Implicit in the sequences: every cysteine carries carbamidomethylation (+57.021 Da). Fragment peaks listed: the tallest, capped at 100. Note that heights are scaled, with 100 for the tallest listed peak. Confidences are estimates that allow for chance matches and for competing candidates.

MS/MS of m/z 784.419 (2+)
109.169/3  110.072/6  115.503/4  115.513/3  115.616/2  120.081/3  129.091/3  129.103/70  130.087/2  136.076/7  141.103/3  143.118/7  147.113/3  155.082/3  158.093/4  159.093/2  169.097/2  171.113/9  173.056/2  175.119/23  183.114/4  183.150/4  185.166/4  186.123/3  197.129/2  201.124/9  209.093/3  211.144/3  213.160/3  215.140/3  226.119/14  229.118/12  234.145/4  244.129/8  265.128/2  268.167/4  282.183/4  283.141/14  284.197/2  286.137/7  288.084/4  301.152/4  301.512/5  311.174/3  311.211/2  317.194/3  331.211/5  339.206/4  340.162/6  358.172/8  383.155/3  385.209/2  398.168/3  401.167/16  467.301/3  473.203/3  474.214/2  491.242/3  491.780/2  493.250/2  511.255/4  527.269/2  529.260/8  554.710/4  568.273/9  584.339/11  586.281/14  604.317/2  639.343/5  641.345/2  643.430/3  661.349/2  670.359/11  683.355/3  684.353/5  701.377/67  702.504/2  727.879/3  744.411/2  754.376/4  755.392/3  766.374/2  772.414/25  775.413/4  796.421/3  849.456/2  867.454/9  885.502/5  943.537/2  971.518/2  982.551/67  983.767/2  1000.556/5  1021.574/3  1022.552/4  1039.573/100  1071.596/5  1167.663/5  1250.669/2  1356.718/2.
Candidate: LDGDKGPLAPLCGVR, 99%
Calculated monoisotopic mass: 1566.8188 Da
Neutral mass: 1566.823 Da
Stretches of unproven order: G13-V14
Fragment assignments: int AP-CO (141.103), int GP (155.082), y1-NH3 (158.093), int AP (169.097), int DG (173.056), y1 (175.119), int PL-CO (183.150), int KG (186.123), a2 (201.124), int PL (211.144), b2 (229.118), int DK (244.129), int GPL (268.167), int PLA (282.183), b3 (286.137), int DGD (288.084), int GDK (301.152), y3 (331.211), int GPLA (339.206), int GDKG (358.172), b4-H2O (383.155), b4 (401.167), y4-NH3 (474.214), y4 (491.242), y9(2+) (491.780), b5-H2O (511.255), int PLCGV (527.269), b5 (529.260), b6-H2O (568.273), y11(2+) (584.339), b6 (586.281), y5 (604.317), y13-H2O(2+) (661.349), y13(2+) (670.359), y6-NH3 (684.353), y6 (701.377), y14(2+) (727.879), y7-NH3 (755.392), y7 (772.414), precursor-H2O(2+) (775.413), b8 (796.421), b9-H2O (849.456), b9 (867.454), y8 (885.502), y9 (982.551), y10-NH3 (1022.552), y10 (1039.573), y11 (1167.663)
Probable co-eluting peptide: LVGDIAGGAGDLGGKLR, charge 2, m/z 784.95; its peaks: b2 (213.160), b4 (385.209), y6 (643.430), y10 (943.537), y11 (1000.556), y12 (1071.596), y15 (1356.718)

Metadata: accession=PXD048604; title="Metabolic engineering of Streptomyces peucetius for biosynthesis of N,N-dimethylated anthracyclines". Species of origin: Streptomyces peucetius subsp. caesius. Cleaved with trypsin. Instrument = Q Exactive HF; fragmentation = HCD.